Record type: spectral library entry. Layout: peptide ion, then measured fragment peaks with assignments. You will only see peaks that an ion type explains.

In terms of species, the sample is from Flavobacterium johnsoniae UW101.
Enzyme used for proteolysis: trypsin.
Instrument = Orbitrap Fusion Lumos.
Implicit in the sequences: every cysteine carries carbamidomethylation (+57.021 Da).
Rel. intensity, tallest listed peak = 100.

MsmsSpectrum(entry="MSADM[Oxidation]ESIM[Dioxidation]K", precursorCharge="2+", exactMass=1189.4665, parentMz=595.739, mzs=[129.1014, 130.0854, 147.1119, 191.0840, 201.0683, 219.0786, 262.1174, 272.1057, 274.1029, 310.1418, 423.2255, 510.2576, 639.3008, 786.3341, 837.3619, 901.3553, 908.3969, 972.3973, 995.4304, 1059.4253], intensities=[72, 21, 64, 88, 24, 66, 17, 25, 23, 70, 32, 44, 38, 43, 35, 52, 59, 92, 61, 100], annotation=["y1-H2O", "y1-NH3", "y1", "a2", "b2-H2O", "b2", "a3", "b3-H2O", "internal-SAD", "y2", "y3", "y4", "y5", "y6", "y7-CH4SO", "y7", "y8-CH4SO", "y8", "y9-CH4SO", "y9"])
Confidence: 0.90

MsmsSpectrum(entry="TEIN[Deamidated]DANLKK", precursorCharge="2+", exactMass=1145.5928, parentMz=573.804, mzs=[129.1019, 130.0858, 147.1124, 203.1024, 213.0868, 231.0974, 242.1853, 257.1967, 275.2074, 301.1148, 344.1826, 388.2921, 416.1400, 458.7587, 502.3354, 514.2755, 523.2766, 688.3985, 785.4167, 786.4045, 803.4246, 898.5053, 916.5087, 1045.5516], intensities=[16, 7, 13, 77, 6, 100, 4, 3, 13, 4, 3, 8, 4, 7, 5, 11, 4, 19, 5, 5, 71, 5, 87, 3], annotation=["y1-H2O", "y1-NH3", "y1", "a2", "b2-H2O", "b2", "internal-LK", "y2-H2O", "y2", "internal-DAN", "b3", "y3", "internal-N[Deamidated]DAN", "y8++", "y4", "y9-H2O++", "y9++", "y6", "y7-H2O", "y7-NH3", "y7", "y8-H2O", "y8", "y9"])
Confidence: 0.99